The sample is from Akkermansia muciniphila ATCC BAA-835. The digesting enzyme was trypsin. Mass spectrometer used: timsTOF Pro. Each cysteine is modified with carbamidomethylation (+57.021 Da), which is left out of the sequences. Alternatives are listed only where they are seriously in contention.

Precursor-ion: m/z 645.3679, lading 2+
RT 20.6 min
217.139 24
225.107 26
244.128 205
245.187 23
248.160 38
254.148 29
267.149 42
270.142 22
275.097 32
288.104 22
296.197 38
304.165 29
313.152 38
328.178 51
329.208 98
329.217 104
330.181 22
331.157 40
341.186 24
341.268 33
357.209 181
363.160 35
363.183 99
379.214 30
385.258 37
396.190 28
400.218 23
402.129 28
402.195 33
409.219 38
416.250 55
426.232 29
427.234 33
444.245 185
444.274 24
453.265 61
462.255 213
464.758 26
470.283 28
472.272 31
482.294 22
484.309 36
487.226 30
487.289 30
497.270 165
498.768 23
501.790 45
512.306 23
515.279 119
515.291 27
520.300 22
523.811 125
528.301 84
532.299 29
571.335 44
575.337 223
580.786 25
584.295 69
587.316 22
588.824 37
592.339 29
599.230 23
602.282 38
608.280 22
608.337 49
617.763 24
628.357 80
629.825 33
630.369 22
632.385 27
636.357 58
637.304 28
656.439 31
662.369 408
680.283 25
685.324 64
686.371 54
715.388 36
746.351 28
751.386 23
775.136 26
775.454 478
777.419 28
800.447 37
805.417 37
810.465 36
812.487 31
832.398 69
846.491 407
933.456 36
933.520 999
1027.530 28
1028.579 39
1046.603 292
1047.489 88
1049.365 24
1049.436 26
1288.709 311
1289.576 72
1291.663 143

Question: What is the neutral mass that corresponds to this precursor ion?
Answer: Take the m/z, subtract 1.00728, multiply what remains by 2, and you get 1288.721 Da.

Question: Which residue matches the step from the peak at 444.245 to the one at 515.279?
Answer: Difference 71.034, in line with alanine (A) (residue mass 71.037).

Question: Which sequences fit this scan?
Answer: SGVISALSIVDTK, very high, 99%

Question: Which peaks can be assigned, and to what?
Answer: 244.128 b3; 248.160 y2; 329.217 a4; 357.209 b4; 363.183 y3; 416.250 a5; 426.232 b5-H2O; 444.245 b5; 462.255 y4; 497.270 b6-H2O; 515.279 b6; 515.291 y10-NH3++; 523.811 y10++; 575.337 y5; 628.357 b7; 636.357 parent-H2O++; 662.369 y6; 715.388 b8; 775.454 y7; 810.465 b9-H2O; 846.491 y8; 933.520 y9; 1028.579 y10-H2O; 1046.603 y10

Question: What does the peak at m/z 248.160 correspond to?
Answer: The peak at m/z 248.160 is assigned to y2, which represents the last 2 residues (TK), charge 1+.

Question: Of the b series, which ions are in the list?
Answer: b3, b4, b5, b6, b7 and b8.

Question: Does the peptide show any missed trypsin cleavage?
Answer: The peptide contains none.